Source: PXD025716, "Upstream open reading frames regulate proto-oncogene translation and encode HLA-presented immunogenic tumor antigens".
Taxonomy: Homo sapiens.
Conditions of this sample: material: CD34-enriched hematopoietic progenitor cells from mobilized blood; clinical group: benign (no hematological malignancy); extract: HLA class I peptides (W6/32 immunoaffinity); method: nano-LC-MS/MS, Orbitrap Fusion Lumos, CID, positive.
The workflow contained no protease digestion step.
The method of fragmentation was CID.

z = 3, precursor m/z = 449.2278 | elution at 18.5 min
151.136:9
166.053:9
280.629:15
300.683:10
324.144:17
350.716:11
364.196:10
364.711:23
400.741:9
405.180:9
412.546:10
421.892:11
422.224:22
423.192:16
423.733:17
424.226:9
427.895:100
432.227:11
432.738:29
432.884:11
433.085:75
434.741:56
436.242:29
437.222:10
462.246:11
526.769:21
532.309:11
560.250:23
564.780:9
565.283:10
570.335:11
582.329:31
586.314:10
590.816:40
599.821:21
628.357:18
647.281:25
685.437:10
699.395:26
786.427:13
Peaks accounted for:
- y1, 166.053
- y4^2, 280.629
- y5^2, 324.144
- y3-H2O, 405.180
- y3, 423.192
- prec-CH4SO^3, 427.895
- b8^2, 462.246
- b9^2, 526.769
- y4, 560.250
- b10^2, 590.816
- b5, 628.357
- y5, 647.281
- b6, 699.395
- b7, 786.427
Possible peptides:
1. ARLTWASHEKM(ox) [very strong]
Mods: oxidation on M11 | Chemical formula: C58H92N18O17S | Theoretical neutral mass: 1344.6609 Da | Share of listed intensity explained: 42% | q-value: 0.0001 | Precursor neutral mass: 1344.662 Da